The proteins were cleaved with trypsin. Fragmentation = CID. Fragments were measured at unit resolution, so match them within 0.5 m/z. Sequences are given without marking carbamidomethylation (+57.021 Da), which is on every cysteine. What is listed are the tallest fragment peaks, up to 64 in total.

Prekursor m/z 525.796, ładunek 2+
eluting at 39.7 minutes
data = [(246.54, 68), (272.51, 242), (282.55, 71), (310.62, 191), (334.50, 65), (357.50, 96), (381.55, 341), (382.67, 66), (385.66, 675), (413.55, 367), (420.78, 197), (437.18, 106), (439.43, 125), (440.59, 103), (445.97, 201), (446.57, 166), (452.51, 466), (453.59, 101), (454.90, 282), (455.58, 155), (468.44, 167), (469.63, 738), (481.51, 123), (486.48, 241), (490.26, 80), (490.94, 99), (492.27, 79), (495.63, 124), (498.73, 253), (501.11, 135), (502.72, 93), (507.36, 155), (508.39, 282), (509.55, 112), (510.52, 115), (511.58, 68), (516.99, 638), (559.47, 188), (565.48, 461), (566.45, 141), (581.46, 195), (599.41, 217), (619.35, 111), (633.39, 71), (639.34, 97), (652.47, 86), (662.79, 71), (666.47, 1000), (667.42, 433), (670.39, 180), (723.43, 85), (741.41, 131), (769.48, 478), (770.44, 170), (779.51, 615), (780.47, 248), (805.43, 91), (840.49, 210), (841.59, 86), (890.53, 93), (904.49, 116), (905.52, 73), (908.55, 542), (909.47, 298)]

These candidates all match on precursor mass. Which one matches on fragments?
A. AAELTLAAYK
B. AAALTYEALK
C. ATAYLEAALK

(A)
Count of matched b and y ions: 16 for A, 4 for B and 3 for C.

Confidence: very high
Fragment annotation: b3 at 272.51, a4 at 357.50, y3 at 381.55, y3 13C at 382.67, y4 at 452.51, y4 13C at 453.59, b5-H2O at 468.44, b5 at 486.48, p-H2O++ at 516.99, y5 at 565.48, y5 13C at 566.45, b6-H2O at 581.46, b6 at 599.41, b7-H2O at 652.47, y6 at 666.47, y6 13C at 667.42, b7 at 670.39, y7 at 779.51, y7 13C at 780.47, b9 at 904.49, b9 13C at 905.52, y8 at 908.55, y8 13C at 909.47